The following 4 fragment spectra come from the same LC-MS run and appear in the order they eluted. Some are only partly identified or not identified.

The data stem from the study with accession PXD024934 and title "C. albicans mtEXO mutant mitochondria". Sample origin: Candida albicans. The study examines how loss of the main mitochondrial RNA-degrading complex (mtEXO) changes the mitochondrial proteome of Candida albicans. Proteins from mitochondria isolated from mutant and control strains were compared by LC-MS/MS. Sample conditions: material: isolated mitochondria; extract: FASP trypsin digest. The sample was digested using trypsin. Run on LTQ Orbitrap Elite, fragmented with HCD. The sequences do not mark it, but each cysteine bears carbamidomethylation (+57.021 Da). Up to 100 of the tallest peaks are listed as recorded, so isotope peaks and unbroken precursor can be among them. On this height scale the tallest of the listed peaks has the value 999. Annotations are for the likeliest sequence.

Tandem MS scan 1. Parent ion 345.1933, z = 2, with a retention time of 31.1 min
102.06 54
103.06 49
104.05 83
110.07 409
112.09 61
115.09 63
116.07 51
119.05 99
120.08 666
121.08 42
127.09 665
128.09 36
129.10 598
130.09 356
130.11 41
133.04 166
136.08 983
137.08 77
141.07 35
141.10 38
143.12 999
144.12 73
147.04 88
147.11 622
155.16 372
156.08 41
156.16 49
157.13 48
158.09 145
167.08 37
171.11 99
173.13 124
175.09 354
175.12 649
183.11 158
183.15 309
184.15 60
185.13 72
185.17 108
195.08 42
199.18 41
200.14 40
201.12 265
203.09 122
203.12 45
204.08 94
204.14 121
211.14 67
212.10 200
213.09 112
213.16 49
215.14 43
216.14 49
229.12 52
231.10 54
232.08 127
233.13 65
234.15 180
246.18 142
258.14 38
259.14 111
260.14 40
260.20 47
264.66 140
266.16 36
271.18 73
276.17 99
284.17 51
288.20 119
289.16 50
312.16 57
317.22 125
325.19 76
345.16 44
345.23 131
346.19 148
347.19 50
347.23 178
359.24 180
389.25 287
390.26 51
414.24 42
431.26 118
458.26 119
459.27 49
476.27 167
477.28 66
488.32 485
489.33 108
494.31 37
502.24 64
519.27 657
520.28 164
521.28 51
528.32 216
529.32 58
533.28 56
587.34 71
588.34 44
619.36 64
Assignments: none made
ID: no peptide assigned

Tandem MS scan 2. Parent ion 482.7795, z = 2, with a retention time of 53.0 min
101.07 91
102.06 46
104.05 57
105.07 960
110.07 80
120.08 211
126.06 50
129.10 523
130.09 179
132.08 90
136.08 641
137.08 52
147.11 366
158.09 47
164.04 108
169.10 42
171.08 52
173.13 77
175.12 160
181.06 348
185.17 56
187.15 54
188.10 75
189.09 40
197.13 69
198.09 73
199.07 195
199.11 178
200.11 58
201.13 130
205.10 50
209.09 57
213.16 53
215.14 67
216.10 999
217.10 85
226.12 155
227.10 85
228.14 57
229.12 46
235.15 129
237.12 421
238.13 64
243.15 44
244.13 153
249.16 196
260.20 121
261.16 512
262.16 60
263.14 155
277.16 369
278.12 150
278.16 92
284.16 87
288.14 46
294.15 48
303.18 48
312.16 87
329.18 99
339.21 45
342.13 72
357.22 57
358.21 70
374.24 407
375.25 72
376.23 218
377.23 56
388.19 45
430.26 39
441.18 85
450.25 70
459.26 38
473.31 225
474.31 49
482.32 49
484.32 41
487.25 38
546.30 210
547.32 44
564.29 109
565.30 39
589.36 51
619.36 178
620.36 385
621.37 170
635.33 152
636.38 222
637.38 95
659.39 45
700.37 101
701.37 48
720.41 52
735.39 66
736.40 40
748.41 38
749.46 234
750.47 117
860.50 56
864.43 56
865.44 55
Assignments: 101.07 = Q immonium, 129.10 = y1-H2O, 130.09 = y1-NH3, 136.08 = Y immonium, 137.08 = Y immonium iso1, 147.11 = y1, 188.10 = a2, 198.09 = b2-H2O, 199.07 = b2-NH3, 216.10 = b2, 217.10 = b2 iso1, 244.13 = y2-NH3, 261.16 = y2, 262.16 = y2 iso1, 312.16 = b3-NH3, 329.18 = b3, 357.22 = y3-NH3, 374.24 = y3, 375.25 = y3 iso1, 376.23 = internal-LYV, 377.23 = internal-LYV iso1, 473.31 = y4, 474.31 = y4 iso1, 636.38 = y5, 637.38 = y5 iso1, 749.46 = y6, 750.47 = y6 iso1, 860.50 = y7-NH3
ID: SQLYVLNK, probability 98%
Likely interfering peptide: ESIANFAGR [z=2] - 175.12 = y1, 303.18 = y3, 450.25 = y4, 564.29 = y5, 635.33 = y6, 748.41 = y7

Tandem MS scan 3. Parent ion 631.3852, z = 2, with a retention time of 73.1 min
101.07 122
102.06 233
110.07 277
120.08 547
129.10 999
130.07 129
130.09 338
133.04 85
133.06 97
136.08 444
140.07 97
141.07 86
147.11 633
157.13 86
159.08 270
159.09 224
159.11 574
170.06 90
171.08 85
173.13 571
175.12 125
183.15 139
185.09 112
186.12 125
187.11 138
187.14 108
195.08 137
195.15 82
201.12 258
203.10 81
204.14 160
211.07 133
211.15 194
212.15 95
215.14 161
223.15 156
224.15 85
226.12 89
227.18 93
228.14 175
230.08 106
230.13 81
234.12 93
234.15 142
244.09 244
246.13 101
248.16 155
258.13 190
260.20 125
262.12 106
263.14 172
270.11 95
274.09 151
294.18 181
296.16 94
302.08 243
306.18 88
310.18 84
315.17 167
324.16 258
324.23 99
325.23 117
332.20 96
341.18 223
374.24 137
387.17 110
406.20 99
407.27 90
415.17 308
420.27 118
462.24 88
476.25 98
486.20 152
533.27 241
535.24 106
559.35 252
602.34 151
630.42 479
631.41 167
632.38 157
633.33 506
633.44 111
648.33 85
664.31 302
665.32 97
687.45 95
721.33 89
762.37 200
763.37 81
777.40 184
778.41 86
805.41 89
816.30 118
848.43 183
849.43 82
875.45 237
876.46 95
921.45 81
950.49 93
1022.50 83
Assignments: 120.08 = F immonium, 129.10 = y1-H2O, 130.09 = y1-NH3, 147.11 = y1, 173.13 = a2, 201.12 = b2, 248.16 = y2, 315.17 = b3, 462.24 = b4, 559.35 = y5, 687.45 = y6
ID: SLNFLKPTITK, probability 90%

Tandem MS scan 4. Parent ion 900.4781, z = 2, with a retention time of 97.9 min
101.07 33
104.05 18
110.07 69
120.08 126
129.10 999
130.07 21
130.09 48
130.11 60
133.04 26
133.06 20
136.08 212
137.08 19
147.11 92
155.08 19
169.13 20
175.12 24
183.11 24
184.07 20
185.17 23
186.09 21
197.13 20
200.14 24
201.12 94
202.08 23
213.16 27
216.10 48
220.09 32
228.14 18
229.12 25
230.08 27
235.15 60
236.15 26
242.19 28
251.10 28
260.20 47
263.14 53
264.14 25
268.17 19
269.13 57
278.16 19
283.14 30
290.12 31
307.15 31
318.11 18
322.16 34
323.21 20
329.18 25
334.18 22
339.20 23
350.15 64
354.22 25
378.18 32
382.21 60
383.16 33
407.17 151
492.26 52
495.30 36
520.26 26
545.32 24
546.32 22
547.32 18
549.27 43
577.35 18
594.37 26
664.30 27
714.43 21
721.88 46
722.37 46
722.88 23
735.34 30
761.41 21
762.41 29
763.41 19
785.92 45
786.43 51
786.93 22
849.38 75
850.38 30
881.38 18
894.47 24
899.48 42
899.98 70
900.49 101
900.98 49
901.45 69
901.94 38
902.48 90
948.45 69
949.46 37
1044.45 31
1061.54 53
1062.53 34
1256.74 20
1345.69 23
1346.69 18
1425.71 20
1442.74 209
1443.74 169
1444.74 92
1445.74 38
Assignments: none made
ID: unassigned